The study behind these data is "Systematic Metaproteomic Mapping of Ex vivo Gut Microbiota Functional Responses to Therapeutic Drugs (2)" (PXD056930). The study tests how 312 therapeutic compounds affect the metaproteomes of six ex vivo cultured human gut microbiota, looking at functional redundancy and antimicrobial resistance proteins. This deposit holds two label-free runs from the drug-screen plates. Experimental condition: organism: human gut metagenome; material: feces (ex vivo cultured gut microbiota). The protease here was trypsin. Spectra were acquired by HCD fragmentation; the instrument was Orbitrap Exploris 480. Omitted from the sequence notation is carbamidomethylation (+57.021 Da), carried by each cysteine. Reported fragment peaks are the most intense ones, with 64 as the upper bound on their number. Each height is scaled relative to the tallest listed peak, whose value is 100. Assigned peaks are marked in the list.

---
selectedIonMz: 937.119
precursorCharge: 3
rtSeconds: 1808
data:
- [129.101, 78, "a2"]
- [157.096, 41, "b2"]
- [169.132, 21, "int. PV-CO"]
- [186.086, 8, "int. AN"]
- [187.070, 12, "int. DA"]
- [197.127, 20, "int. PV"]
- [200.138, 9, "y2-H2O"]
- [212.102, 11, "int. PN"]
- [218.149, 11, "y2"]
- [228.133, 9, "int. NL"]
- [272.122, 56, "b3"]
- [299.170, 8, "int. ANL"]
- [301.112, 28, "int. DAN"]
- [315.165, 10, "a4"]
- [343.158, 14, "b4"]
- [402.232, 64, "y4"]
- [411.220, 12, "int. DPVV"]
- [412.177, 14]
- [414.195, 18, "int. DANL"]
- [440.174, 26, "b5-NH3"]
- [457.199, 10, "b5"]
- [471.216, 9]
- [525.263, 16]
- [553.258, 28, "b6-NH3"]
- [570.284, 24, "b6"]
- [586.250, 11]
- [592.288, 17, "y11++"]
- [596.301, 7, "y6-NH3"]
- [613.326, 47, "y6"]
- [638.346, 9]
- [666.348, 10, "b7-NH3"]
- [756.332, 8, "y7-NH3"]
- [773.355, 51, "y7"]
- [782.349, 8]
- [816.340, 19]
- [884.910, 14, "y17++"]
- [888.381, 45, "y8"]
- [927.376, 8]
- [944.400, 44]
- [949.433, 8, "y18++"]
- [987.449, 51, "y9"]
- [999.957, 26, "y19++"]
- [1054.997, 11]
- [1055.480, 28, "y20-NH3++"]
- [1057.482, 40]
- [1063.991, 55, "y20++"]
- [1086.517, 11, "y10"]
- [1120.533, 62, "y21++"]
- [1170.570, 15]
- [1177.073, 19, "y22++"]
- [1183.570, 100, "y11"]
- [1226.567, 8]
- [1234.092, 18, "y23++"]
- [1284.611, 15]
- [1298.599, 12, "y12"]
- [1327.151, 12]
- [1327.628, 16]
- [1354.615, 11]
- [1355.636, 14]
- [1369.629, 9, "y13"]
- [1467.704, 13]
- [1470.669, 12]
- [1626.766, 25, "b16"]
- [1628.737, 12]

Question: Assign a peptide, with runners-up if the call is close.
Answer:
  GVDANLIQTEGRGEADPVVDCPNPSAK [99%]

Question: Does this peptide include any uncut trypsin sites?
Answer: Cleavage was missed after R12, for a total of 1.

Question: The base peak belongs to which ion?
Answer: Identity of m/z 1183.570: y11 - the last 11 residues (PVVDCPNPSAK), charge 1+.

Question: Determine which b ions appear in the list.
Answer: b2, b3, b4, b5, b6 and b16.